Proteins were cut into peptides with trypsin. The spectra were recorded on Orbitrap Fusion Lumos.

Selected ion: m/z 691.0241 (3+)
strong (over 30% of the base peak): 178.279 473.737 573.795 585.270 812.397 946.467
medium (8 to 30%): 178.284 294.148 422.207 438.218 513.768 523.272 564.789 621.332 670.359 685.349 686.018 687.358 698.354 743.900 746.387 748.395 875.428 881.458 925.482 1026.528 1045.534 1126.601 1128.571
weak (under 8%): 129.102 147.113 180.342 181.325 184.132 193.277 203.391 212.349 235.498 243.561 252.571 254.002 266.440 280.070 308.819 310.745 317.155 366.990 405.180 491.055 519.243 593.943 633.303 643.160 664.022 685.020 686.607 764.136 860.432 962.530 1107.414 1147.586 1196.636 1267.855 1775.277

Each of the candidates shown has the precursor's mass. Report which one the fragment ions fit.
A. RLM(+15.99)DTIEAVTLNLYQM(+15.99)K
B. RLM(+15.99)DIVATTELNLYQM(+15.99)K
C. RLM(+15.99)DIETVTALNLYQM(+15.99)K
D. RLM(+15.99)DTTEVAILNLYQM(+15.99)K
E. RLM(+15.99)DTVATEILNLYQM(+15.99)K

A - RLM(+15.99)DTIEAVTLNLYQM(+15.99)K. The b and y ion matches total 22 for A, 10 for B, 13 for C, 12 for D and 13 for E.

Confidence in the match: near certain, 99%
Assigned peaks:
mz,ion
129.102,y1-18
147.113,y1
294.148,y2
317.155,b5^2
405.180,y3-17
422.207,y3
438.218,b7^2
473.737,b8^2
513.768,y8^2
523.272,b9^2
564.789,b10-18^2
573.795,b10^2
585.270,y4
621.332,b11-18^2
633.303,b5
685.020,parent-18^3
685.349,parent-17^3
687.358,b12^2
698.354,y5
743.900,b13^2
746.387,b6
748.395,y6-64
812.397,y6
875.428,b7
925.482,y7
946.467,b8
962.530,y8-64
1026.528,y8
1045.534,b9
1128.571,b10-18
1196.636,y10